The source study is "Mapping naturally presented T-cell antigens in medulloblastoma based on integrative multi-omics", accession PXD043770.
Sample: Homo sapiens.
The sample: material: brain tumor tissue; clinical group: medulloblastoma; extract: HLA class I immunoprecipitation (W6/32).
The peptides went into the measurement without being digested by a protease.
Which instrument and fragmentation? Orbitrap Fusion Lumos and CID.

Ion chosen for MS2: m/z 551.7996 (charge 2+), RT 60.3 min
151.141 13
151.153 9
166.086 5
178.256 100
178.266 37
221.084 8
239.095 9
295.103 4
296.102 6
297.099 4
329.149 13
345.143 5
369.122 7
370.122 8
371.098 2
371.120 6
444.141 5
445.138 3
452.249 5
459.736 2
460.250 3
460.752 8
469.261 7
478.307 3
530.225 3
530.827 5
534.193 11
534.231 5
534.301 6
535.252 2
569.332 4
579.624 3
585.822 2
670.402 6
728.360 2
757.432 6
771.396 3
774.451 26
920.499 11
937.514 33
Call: KVFTGGALYF (highly likely)
Elemental formula: C55H79N11O13
Calculated mass: 1101.5859 Da
Mass error: -1.1 ppm
Species: Homo sapiens
Precursor neutral mass: 1101.585 Da
Peak annotations: 166.086 = y1 | 329.149 = y2 | 728.360 = y7 | 774.451 = b8 | 937.514 = b9 | 469.261 = b9^2 | 460.752 = b9-17^2